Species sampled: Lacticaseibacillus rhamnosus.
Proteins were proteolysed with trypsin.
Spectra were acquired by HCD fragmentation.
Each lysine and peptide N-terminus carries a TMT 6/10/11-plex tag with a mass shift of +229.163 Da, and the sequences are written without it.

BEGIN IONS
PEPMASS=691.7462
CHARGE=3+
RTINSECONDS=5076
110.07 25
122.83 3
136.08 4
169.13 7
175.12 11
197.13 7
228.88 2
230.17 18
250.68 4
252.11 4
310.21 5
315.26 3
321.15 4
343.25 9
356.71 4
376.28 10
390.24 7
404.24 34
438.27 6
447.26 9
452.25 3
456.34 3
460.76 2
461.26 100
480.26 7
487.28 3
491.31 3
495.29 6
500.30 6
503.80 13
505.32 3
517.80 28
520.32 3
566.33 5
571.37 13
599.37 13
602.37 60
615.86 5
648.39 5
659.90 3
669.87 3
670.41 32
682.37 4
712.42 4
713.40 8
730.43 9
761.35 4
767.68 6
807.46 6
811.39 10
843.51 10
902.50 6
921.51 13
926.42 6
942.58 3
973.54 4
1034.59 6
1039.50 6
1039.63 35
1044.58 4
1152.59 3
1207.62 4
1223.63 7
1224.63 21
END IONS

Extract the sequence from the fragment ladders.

Precursor at m/z 691.7462 and 3+, hence neutral mass 2072.217 Da.

The y-ion series, read from the C-terminus, with a start of 19.018 (water plus a proton):
y1 376.28: +357.26 = K(+229.16)
y2 505.32: +129.04 = E
y3 602.37: +97.05 = P
y4 730.43: +128.06 = Q
y5 843.51: +113.08 = L/I
y6 942.58: +99.07 = V
y7 1039.63: +97.05 = P
The last y ion falls 1033.59 short of MH+, which corresponds to a stretch that the mass alone does not identify

b series read N-terminus first; origin at a proton (1.007):
b? 500.30: +499.29 = a gap, perhaps N + R, after taking off the terminal +229.16
b? 599.37: +99.07 = V
b? 670.41: +71.04 = A
b? 807.46: +137.05 = H
b? 921.51: +114.05 = N
b? 1034.59: +113.08 = L/I

Reading, N- to C-terminus: {499.29}VAHNLPVLQPEK (unresolved stretches are given as masses). Read L as L or I.

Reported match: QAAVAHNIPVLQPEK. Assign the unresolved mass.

(tmt)-QAA accounts for the 499.29 gap (calc. 499.296).
The peptide's calculated mass is 2072.215 Da.

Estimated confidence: confident
Peak annotations:
* 461.26 = b7++
* 602.37 = y3
* 1039.63 = y7
* 404.24 = b6++
* 670.41 = b5
* 517.80 = b8++
* 110.07 = imm(H)
* 230.17 = whole tag
* 599.37 = b4
* 921.51 = b7
* 376.28 = y1
* 843.51 = y5
* 730.43 = y4
* 713.40 = y4-NH3
* 197.13 = int. PV
* 169.13 = int. PV-CO
* 1034.59 = b8
* 807.46 = b6
* 438.27 = int. PVLQ
* 500.30 = b3
* 615.86 = b10++
* 310.21 = int. IPV
* 566.33 = b9++
* 252.11 = int. HN
* 712.42 = y4-H2O
* 356.71 = y4-H2O++
* 505.32 = y2
* 520.32 = y7++
* 942.58 = y6
* 452.25 = b7-H2O++
Probably mixed in: LIDTTEAAYR (2+, m/z 691.38): y1 175.12, b2 456.34, y4 480.26, b3 571.37, y7 811.39, b6 902.50, y8 926.42, b7 973.54, y9 1039.50, b8 1044.58